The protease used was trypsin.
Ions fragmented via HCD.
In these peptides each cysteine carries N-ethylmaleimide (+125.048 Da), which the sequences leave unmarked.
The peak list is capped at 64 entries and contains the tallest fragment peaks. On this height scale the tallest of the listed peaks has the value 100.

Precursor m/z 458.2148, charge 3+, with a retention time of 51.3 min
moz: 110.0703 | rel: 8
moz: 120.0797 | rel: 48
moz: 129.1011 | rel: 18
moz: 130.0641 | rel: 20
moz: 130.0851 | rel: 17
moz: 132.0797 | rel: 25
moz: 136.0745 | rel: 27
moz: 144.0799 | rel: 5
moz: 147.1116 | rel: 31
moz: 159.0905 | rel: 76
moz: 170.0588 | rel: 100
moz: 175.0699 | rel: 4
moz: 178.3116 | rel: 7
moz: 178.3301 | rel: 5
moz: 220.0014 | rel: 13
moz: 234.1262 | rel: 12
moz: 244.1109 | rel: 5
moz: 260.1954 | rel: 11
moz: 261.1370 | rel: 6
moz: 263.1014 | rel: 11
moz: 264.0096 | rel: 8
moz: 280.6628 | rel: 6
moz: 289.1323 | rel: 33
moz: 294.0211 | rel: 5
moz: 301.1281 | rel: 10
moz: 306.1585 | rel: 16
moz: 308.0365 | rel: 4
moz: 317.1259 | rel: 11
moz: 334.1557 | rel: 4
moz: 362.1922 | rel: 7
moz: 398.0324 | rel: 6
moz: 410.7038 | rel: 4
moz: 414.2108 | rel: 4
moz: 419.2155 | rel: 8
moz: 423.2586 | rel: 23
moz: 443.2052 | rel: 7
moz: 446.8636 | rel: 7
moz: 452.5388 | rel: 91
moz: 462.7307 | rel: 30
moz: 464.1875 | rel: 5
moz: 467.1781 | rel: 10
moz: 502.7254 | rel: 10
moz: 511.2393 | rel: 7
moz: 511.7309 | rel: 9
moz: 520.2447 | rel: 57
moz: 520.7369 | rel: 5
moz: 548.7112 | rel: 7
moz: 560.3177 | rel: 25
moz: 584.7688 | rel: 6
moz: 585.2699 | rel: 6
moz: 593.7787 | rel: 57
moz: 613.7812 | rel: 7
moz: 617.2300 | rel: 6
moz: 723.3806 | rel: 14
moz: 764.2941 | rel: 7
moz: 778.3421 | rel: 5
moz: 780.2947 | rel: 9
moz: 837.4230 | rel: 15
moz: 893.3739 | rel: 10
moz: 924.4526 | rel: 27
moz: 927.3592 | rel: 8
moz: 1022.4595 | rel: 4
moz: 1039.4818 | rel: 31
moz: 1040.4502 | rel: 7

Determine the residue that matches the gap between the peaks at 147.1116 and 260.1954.
The distance between the peaks is 113.0838, which fits the residue mass of leucine or isoleucine (L/I), 113.0841.

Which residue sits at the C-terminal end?
That is lysine (K).

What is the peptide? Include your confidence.
WFDSNYHYIK 0.99

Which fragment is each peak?
- y1, 147.1116
- y2, 260.1954
- y3, 423.2586
- y4, 560.3177
- y4(2+), 280.6628
- y5, 723.3806
- y5(2+), 362.1922
- y6, 837.4230
- y6(2+), 419.2155
- y7, 924.4526
- y7(2+), 462.7307
- y8, 1039.4818
- y8(2+), 520.2447
- y9(2+), 593.7787
- b2, 334.1557
- y1-H2O, 129.1011
- y1-NH3, 130.0851
- y6-NH3(2+), 410.7038
- y8-NH3, 1022.4595
- y8-H2O(2+), 511.2393
- y8-NH3(2+), 511.7309
- y9-H2O(2+), 584.7688
- y9-NH3(2+), 585.2699
- b7-NH3(2+), 467.1781
- b8-NH3(2+), 548.7112
- a2, 306.1585
- precursor-NH3(3+), 452.5388
- internal FD, 263.1014
- internal YH, 301.1281
- internal HYI, 414.2108
- immonium H, 110.0703
- immonium F, 120.0797
- immonium Y, 136.0745
- immonium W, 159.0905